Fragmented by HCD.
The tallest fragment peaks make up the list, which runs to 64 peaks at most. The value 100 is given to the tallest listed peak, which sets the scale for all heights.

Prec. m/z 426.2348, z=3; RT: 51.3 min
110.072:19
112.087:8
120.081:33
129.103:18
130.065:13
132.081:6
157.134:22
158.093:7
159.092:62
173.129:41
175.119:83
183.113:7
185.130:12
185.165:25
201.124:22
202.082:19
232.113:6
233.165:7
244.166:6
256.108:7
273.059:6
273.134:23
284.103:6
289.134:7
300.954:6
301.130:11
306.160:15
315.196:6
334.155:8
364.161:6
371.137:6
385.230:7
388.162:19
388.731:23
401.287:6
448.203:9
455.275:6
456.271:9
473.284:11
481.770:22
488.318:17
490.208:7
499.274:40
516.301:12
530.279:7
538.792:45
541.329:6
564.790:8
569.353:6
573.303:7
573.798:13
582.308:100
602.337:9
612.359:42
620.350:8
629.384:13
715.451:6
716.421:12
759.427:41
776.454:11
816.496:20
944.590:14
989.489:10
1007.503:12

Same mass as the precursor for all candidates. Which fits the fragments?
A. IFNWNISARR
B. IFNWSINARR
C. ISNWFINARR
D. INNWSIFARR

C; ISNWFINARR. The counts of b and y ions that match are 3 for A, 6 for B, 10 for C and 2 for D.

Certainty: 0.99
Peak assignments: y9++ 582.308, y1+ 175.119, imm. W 159.092, y8++ 538.792, y5-NH3+ 612.359, y6-NH3+ 759.427, a2+ 173.129, y4-NH3+ 499.274, imm. F 120.081, NW-CO internal 273.134, y6++ 388.731, b2+ 201.124, y7++ 481.770, SNW internal 388.162, SN internal 202.082, WF-CO internal 306.160, y9-NH3++ 573.798, y5+ 629.384, y4+ 516.301, NW internal 301.130, y6+ 776.454, imm. R-NH3 112.087, WF internal 334.155, y8-NH3++ 530.279, y9-H2O++ 573.303, b2-H2O+ 183.113, y3-NH3+ 385.230, y1-NH3+ 158.093, INAR internal 455.275, y5++ 315.196